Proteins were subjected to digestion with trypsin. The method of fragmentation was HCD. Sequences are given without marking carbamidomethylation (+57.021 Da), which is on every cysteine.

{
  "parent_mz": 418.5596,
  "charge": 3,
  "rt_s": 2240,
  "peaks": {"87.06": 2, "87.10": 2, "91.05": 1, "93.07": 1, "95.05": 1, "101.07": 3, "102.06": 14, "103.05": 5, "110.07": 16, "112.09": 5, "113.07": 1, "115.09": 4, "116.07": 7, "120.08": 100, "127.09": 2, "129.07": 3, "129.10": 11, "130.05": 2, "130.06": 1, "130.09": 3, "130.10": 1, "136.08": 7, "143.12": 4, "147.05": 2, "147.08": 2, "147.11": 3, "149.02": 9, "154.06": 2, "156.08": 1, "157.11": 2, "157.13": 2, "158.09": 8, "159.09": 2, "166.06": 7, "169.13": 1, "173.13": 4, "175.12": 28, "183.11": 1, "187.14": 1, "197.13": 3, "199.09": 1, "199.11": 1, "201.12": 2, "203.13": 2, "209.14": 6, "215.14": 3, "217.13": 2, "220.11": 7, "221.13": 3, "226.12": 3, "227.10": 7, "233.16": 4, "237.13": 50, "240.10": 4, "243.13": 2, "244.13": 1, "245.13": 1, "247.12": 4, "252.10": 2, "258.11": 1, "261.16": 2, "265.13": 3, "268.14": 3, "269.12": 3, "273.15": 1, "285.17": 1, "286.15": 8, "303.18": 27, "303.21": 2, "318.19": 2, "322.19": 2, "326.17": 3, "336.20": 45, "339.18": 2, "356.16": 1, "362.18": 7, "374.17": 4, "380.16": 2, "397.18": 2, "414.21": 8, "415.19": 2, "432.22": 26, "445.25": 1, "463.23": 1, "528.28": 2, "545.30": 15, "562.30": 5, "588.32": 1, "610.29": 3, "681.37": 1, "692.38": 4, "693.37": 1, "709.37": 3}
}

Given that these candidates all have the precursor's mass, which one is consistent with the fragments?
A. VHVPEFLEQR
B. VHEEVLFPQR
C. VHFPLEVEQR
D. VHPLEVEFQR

A
Count the b and y ions that match: 11 for A, 3 for B, 4 for C and 3 for D.

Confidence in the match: 99%
Assigned peaks:
m/z 101.07: Q immonium
m/z 102.06: E immonium
m/z 110.07: H immonium
m/z 112.09: R-NH3 immonium
m/z 120.08: F immonium
m/z 157.11: y1-H2O
m/z 158.09: y1-NH3
m/z 169.13: internal-VP-CO
m/z 175.12: y1
m/z 197.13: internal-VP
m/z 199.11: internal-PE-CO
m/z 209.14: a2
m/z 215.14: internal-LE-CO
m/z 217.13: b4^2
m/z 227.10: internal-PE
m/z 233.16: internal-FL-CO
m/z 237.13: b2
m/z 240.10: internal-EQ-H2O
m/z 243.13: internal-LE
m/z 258.11: internal-EQ
m/z 261.16: internal-FL
m/z 273.15: y4^2
m/z 285.17: y2-H2O
m/z 286.15: y2-NH3
m/z 303.18: y2
m/z 318.19: b3-H2O
m/z 326.17: internal-VPE
m/z 336.20: b3
m/z 356.16: internal-PEF-H2O
m/z 374.17: internal-PEF
m/z 414.21: y3-H2O
m/z 415.19: y3-NH3
m/z 432.22: y3
m/z 463.23: internal-HVPE
m/z 528.28: y4-NH3
m/z 545.30: y4
m/z 562.30: b5
m/z 681.37: a6
m/z 692.38: y5
m/z 709.37: b6